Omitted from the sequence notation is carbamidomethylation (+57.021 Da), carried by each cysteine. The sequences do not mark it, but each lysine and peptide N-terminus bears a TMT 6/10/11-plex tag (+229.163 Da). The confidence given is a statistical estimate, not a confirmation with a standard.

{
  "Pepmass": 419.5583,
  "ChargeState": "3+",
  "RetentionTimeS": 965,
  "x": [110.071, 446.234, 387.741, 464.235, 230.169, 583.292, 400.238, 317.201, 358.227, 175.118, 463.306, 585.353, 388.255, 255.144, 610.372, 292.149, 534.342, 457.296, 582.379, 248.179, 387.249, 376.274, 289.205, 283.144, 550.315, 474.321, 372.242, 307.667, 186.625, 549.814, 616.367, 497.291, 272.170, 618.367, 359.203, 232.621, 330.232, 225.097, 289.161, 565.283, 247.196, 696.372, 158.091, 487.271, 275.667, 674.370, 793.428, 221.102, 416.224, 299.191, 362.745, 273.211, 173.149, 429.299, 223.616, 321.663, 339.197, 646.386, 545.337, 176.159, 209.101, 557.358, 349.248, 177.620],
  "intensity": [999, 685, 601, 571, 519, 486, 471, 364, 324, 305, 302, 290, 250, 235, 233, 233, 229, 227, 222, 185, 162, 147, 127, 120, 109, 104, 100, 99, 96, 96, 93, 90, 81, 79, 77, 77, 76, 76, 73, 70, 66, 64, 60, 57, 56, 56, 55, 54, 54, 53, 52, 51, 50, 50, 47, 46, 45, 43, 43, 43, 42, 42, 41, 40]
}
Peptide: SM[+15.9949]PLHSSPR 0.99
Mods: oxidation on M2; Calculated mass: 1255.6546 Da; Precursor error: -1.2 ppm; Cleavages seen: 8 of 8; Termini: one end was not made by the enzyme; Order not fixed by the main ion series: none
Fragment annotation:
175.12	y1
272.17	y2
359.20	y3
446.23	y4
583.29	y5
292.15	y5^2
696.37	y6
793.43	y7
317.20	b1
464.24	b2
674.37	b4
158.09	y1-NH3
255.14	y2-NH3
565.28	y5-H2O
283.14	y5-H2O^2
400.24	b2-CH4SO
497.29	b3-CH4SO
610.37	b4-CH4SO
289.21	a1
225.10	int(HS)
110.07	imm(H)
230.17	intact tag

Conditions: Species listed for the study: Homo sapiens and Mus musculus. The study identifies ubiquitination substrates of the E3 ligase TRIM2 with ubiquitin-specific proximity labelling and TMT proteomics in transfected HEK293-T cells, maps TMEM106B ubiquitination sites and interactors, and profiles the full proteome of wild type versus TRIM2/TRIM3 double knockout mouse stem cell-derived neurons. The sample: method: TMT isobaric labelling, high pH reversed-phase fractionation, nanoLC-MS/MS DDA; fraction: fraction 10. Protein cleavage by trypsin. Fragmentation | HCD.